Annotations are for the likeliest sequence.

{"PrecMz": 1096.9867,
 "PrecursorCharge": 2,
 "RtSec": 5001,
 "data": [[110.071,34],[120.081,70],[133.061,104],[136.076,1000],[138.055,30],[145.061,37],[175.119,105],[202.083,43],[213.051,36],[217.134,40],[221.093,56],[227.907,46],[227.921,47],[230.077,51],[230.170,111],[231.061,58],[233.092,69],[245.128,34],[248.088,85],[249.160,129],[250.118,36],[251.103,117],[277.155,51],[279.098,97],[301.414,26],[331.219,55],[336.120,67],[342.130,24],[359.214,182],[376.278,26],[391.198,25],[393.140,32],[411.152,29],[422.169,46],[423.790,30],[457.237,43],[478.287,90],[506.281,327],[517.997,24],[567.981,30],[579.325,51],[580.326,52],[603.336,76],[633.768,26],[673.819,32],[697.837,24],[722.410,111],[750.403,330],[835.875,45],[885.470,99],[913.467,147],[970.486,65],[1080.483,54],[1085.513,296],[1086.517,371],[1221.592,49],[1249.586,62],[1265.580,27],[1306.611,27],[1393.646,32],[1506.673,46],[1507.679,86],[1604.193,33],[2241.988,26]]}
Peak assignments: 120.081 Imm-F, 133.061 y1, 136.076 Imm-Y, 145.061 int(GS), 202.083 int(SN), 217.134 int(FP-28), 221.093 int(YG), 230.077 y2-18, 230.170 tag ion, 231.061 y2-17, 245.128 int(FP), 248.088 y2, 249.160 int(YL-28), 251.103 int(DY-28), 277.155 int(YL), 279.098 int(DY), 331.219 a1, 336.120 int(YGD), 359.214 b1, 391.198 int(NYL), 393.140 y3-18, 411.152 y3, 422.169 int(YGSN), 478.287 a2, 506.281 b2, 603.336 b3, 722.410 a4, 750.403 b4, 885.470 a5, 913.467 b5, 970.486 b6, 1085.513 b7, 1086.517 b7 13C, 1506.673 b11
Top candidate: (+229.16)-EFPFYGDYGSNYLYDN
Certainty: 99%
PTMs: a TMT 6/10/11-plex tag on the N-terminus | Mass error: +0.5 ppm | Intensity explained: 78% | Bonds covered: 11 of 15 | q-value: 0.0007 | Protein's organism: Homo sapiens | Measured neutral mass: 2191.959 Da | Residues whose order the peaks leave open: Y8-N11, Y12-L13

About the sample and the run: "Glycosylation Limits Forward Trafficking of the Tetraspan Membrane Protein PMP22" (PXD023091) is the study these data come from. The specimen is from Homo sapiens. Sample details: strain: HEK293; material: cell lysate; treatment: anti-myc co-immunoprecipitation (PMP22 bait); extract: anti-myc immunoprecipitate; method: TMT 6-plex, MudPIT LC-MS/MS. Proteolysis was carried out with trypsin. MS/MS fragmentation: HCD.